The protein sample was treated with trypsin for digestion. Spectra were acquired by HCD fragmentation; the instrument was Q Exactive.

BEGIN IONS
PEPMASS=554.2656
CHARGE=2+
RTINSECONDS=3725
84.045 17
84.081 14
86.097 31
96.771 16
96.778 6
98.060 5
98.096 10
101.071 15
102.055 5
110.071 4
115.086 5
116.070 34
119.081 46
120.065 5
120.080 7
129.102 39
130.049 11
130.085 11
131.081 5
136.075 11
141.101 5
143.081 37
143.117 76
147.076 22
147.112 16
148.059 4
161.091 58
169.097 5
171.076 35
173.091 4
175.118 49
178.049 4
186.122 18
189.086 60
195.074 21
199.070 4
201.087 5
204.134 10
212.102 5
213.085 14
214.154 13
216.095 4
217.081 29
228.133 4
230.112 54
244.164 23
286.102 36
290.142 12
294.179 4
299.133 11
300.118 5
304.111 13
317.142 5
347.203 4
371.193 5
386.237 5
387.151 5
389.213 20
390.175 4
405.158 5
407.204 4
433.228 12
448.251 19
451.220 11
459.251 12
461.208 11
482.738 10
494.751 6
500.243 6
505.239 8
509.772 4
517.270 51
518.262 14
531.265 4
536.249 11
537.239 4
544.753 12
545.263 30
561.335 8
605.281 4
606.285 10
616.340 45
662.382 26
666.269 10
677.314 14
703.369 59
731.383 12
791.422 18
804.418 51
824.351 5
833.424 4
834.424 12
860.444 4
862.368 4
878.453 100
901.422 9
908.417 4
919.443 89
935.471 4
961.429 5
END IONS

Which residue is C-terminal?
Arginine, i.e. R.

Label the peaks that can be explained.
919.44,y8
189.09,b2
703.37,y6
161.09,a2
517.27,y4
804.42,y7
175.12,y1
616.34,y5
286.10,b3-H2O
171.08,b2-H2O
545.26,precursor-H2O²⁺
389.21,y3
84.05,Q-NH3 immonium
101.07,Q immonium
304.11,b3
290.14,y2
451.22,y8-H2O²⁺
901.42,y8-H2O
500.24,y4-NH3
405.16,b4
387.15,b4-H2O

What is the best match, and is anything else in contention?
STDTSVQVDR
Confidence in the match: high, 99%
Lower-ranked matches: nothing close

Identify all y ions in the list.
y1, y2, y3, y4, y5, y6, y7 and y8.